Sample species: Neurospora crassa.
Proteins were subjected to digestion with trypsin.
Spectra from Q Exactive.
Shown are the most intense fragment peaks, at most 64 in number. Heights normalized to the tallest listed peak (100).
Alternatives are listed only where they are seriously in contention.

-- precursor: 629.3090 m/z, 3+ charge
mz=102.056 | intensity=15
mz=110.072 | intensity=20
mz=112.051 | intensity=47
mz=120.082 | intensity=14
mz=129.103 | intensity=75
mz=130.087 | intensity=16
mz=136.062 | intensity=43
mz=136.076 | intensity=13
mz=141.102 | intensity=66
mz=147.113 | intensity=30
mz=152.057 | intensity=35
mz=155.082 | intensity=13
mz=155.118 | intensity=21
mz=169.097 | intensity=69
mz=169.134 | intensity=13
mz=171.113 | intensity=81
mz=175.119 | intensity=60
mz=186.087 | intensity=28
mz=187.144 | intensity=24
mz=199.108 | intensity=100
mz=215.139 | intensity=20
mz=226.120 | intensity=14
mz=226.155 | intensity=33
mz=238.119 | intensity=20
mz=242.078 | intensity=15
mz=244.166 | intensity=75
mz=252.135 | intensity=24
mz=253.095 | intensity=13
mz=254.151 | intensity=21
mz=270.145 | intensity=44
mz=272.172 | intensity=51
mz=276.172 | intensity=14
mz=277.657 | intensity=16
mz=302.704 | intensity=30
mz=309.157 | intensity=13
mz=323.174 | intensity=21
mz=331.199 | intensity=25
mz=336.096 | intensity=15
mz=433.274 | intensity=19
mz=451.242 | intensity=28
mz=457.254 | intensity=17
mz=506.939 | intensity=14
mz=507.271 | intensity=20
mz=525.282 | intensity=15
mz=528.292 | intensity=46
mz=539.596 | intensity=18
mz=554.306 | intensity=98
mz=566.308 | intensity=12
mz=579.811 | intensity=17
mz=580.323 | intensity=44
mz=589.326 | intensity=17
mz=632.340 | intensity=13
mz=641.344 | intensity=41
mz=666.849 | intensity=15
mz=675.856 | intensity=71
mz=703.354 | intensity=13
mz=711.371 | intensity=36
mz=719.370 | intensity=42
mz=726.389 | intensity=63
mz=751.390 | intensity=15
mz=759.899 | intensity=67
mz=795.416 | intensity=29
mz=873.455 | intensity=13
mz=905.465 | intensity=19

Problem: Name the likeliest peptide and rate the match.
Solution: TPAPAS(+79.97)PEASRIPAESPK
Confidence in the match: probable

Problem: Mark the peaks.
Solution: b2 (199.108), a2 (171.113), y1-H2O (129.103), y2 (244.166), y13-H3PO4^2 (675.856), y15-H3PO4^2 (759.899), y10^2 (528.292), b3 (270.145), y12^2 (641.344), y14-H3PO4^2 (711.371), y2-H2O (226.155), y1 (147.113), y16-H3PO4^2 (795.416), y3 (331.199), b3-H2O (252.135), y15^3 (539.596), y1-NH3 (130.087), PAS(+79.97) internal (336.096), immonium E (102.056), y12-H2O^2 (632.340)